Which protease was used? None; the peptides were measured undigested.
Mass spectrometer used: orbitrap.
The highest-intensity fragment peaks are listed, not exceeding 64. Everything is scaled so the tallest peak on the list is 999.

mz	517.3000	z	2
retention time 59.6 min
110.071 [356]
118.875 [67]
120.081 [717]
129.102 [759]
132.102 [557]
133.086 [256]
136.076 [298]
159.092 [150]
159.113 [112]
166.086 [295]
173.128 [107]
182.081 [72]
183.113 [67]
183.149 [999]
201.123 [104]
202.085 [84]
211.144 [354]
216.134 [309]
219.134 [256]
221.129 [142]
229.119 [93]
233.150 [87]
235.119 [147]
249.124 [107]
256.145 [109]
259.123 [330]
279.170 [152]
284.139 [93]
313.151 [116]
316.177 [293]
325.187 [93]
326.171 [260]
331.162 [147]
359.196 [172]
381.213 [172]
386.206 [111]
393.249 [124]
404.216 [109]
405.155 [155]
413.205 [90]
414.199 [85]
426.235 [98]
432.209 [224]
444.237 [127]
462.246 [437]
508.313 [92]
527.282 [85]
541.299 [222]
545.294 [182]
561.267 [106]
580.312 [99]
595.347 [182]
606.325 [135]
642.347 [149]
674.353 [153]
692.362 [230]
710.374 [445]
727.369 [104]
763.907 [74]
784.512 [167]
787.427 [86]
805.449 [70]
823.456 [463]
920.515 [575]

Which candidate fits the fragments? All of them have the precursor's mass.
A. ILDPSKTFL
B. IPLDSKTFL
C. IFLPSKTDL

Selected: B, IPLDSKTFL. In terms of matched b and y ions, the counts are 6 for A, 8 for B and 2 for C.

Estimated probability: 99%
Fragment ions:
a2: 183.149
Imm-F: 120.081
y8: 920.515
y1: 132.102
y7: 823.456
y6: 710.374
b2: 211.144
int. PLD: 326.171
y6-H2O: 692.362
int. DSKT: 432.209
int. PLDSK: 541.299
y5: 595.347
y2: 279.170
int. PLDSKT: 642.347
int. DSK: 331.162
int. DSK-H2O: 313.151
y4: 508.313
int. PLDS: 413.205
y7-H2O: 805.449